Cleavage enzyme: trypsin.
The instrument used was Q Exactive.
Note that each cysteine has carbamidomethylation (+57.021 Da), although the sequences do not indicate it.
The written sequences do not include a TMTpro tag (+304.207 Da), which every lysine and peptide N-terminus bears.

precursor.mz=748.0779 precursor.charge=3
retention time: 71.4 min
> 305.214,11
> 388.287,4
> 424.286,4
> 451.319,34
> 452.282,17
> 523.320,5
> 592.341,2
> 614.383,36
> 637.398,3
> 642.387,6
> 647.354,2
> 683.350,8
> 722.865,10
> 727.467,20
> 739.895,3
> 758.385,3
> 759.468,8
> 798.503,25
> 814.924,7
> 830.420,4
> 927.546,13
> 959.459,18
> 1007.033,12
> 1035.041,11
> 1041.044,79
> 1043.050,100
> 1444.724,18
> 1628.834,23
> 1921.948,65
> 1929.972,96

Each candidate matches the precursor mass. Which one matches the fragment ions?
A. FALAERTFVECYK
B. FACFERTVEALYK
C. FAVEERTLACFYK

Answer: B
Ion types: b and y; matched: 6 for A, 16 for B and 6 for C.

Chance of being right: 99%
Assignments: tag ion at 305.214 | a1 at 424.286 | y1 at 451.319 | b1 at 452.282 | b2 at 523.320 | y2 at 614.383 | y8(2+) at 642.387 | b3 at 683.350 | b9(2+) at 722.865 | y3 at 727.467 | b10(2+) at 758.385 | y4 at 798.503 | b11(2+) at 814.924 | b4 at 830.420 | y5 at 927.546 | b5 at 959.459 | b9 at 1444.724 | b11 at 1628.834